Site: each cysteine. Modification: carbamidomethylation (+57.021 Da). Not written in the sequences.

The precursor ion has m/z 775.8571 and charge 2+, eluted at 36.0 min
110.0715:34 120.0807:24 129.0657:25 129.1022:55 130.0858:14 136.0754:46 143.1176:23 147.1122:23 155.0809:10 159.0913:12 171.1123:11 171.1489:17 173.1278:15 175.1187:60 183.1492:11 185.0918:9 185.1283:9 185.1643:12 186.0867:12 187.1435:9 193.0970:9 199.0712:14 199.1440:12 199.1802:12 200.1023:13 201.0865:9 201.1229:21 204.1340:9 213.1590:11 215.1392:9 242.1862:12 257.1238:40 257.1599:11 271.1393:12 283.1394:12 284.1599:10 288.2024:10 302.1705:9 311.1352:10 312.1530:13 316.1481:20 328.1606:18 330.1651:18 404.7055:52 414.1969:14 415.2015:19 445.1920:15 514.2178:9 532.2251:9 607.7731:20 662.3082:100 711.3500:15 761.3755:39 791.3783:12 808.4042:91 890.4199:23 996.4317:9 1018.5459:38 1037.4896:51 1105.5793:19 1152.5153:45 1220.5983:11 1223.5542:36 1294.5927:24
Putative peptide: GAQAADFEVPTSSDR (confidence 99%)
Modified residues: none; Theoretical neutral mass: 1549.7009 Da; Cleavages seen: 9 of 14; Measured neutral mass: 1549.700 Da; Stretches of unproven order: G1-A2, P10-D14
Annotation: imm. F at 120.0807 | b2 at 129.0657 | y1 at 175.1187 | b3 at 257.1238 | AQA internal at 271.1393 | b4-NH3 at 311.1352 | b4 at 328.1606 | y6 at 662.3082 | y7 at 761.3755 | y8 at 890.4199 | y9 at 1037.4896 | y10 at 1152.5153 | y11 at 1223.5542 | y12 at 1294.5927

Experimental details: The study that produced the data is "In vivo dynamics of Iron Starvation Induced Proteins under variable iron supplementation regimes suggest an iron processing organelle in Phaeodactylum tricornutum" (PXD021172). The sample originates from Phaeodactylum tricornutum. Sample details: material: cells. Proteins were proteolysed with trypsin. Source instrument: Q Exactive Plus.